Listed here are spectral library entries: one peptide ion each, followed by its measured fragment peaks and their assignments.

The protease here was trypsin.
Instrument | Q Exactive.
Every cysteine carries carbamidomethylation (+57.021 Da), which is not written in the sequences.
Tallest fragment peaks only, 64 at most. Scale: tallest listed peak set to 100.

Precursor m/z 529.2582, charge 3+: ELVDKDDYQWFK
101.071	14	immonium Q
102.056	15	a1
110.072	4	?
119.049	4	?
120.081	84	immonium F
129.103	100	y1-H2O
130.066	13	?
130.087	29	y1-NH3
132.081	6	?
136.076	88	immonium Y
141.066	11	?
147.113	37	y1
157.134	3	?
159.092	27	immonium W
173.130	4	?
175.119	3	?
181.097	2	?
182.083	3	?
186.087	3	?
187.108	3	internal VD-CO
197.129	60	?
199.180	2	?
201.124	3	?
206.098	2	?
209.092	11	?
215.104	6	internal VD
215.139	48	a2
225.124	5	b2-H2O
229.119	2	?
235.107	3	?
243.134	3	b2
251.103	5	?
257.125	14	?
262.141	2	?
292.129	5	internal YQ
294.182	32	y2
297.691	2	?
306.161	11	?
313.151	3	?
329.150	3	?
341.149	3	?
341.217	3	?
359.157	9	internal DKD
365.218	3	?
373.169	3	?
407.158	3	internal DYQ
451.230	21	?
474.184	4	internal DKDD
480.261	17	y3
487.252	16	?
522.182	3	internal DDYQ
556.763	3	y8-NH3^2
565.269	4	y8^2
575.611	3	?
591.297	11	y4-NH3
657.909	3	?
771.391	4	y5
797.369	7	b7-H2O
886.411	6	y6
956.946	4	?
1001.439	19	y7
1073.792	4	?
1088.696	4	?
1607.083	5	?
Probability: 0.99

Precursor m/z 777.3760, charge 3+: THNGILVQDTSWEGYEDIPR
101.070	12	immonium Q
110.072	17	immonium H
127.087	4	?
129.103	8	?
130.066	27	?
132.081	13	?
136.076	21	immonium Y
159.092	76	immonium W
170.061	12	?
175.120	30	y1
185.165	5	?
193.097	6	?
195.088	6	?
197.128	7	?
199.072	6	internal DT-H2O
203.104	4	?
212.140	4	?
217.082	4	internal DT
222.088	4	?
227.067	7	internal ED-H2O
228.135	5	internal VQ
239.114	36	b2
244.093	11	internal QD
245.076	4	internal ED
246.125	8	internal SW-CO
255.146	26	y2-NH3
272.173	51	y2
274.118	5	internal SW
285.156	6	internal NGI
288.203	15	?
304.162	5	?
327.130	4	?
337.124	6	?
339.167	6	?
341.145	4	?
353.158	7	b3
385.257	50	y3
398.240	4	internal NGIL
410.180	15	b4
441.177	6	?
495.269	13	a5
500.284	17	y4
523.265	36	b5
618.337	6	b6-H2O
629.327	17	y5
636.348	38	b6
707.420	4	a7
735.417	31	b7
792.395	17	y6
849.412	100	y7
863.469	7	b8
898.521	7	?
960.447	12	y8-H2O
978.461	58	y8
995.571	7	?
1097.494	9	?
1148.560	6	?
1164.538	27	y9
1166.560	6	?
1251.562	8	y10
1252.581	8	?
1253.560	5	?
1352.617	5	y11
1468.631	5	?
Probability: 0.99